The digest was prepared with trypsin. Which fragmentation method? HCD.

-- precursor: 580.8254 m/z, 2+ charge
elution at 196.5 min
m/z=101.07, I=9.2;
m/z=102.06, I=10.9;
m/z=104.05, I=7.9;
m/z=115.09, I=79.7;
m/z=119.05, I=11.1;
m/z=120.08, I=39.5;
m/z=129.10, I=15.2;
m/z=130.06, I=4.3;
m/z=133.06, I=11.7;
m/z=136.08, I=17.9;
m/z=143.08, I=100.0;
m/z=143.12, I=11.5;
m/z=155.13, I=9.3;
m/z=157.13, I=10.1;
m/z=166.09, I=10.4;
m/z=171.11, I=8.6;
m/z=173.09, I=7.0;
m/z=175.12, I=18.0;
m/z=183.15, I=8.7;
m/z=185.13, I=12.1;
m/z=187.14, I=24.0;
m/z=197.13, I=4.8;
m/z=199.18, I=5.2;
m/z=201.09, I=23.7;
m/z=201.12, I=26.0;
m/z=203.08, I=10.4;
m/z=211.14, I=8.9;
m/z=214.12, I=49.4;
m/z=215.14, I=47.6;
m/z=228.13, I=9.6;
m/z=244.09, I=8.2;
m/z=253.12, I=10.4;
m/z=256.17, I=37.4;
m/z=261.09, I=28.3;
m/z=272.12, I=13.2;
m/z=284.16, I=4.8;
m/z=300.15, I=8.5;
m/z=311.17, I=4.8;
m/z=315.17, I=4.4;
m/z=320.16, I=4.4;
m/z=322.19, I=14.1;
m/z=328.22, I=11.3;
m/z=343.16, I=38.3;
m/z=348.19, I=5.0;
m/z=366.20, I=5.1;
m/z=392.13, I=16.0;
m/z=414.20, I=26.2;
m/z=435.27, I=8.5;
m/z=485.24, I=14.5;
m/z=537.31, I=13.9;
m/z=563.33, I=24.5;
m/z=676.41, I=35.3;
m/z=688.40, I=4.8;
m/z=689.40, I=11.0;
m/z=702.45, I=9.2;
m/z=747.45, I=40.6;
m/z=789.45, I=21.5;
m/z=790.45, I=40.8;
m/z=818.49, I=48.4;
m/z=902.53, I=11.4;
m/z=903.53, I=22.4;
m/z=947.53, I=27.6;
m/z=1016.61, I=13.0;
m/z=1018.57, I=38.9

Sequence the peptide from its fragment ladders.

The precursor, m/z 580.8254 with charge state 2+, has neutral mass 1159.636 Da.

Series: y; read from: C-terminus; start: water plus a proton (19.018):
y1 175.12: +156.10 = R
y2 322.19: +147.07 = F
y3 435.27: +113.08 = L/I
y4 563.33: +128.06 = Q
y5 676.41: +113.08 = L/I
y6 747.45: +71.04 = A
y7 818.49: +71.04 = A
y8 947.53: +129.04 = E
y9 1018.57: +71.04 = A
From the final y ion to the whole peptide (MH+): 142.07 = a gap consistent with A + A

b ladder as read from the N-terminus, with a proton (1.007) as the base:
b? 143.08: +142.07 = a gap consistent with A + A
b? 214.12: +71.04 = A
b? 343.16: +129.04 = E
b? 414.20: +71.04 = A
b? 485.24: +71.04 = A

Together the steps give [gap 142.07]AEAALQLFR, with each open stretch written as its mass. Each L may be isoleucine.

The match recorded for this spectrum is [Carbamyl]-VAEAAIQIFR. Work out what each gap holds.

Gap 142.07 -> [Carbamyl]-V (142.074)
Peptide mass: 1159.635 Da (calculated).

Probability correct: 0.99
Annotation: 101.07 imm. Q, 102.06 imm. E, 115.09 a1, 120.08 imm. F, 143.08 b1, 157.13 int. AI-CO, 173.09 int. AE-CO, 175.12 y1, 185.13 int. AI, 201.09 int. AE, 214.12 b2, 256.17 int. AAI, 272.12 int. AEA, 315.17 a3, 322.19 y2, 343.16 b3, 414.20 b4, 435.27 y3, 485.24 b5, 563.33 y4, 676.41 y5, 747.45 y6, 818.49 y7, 947.53 y8, 1018.57 y9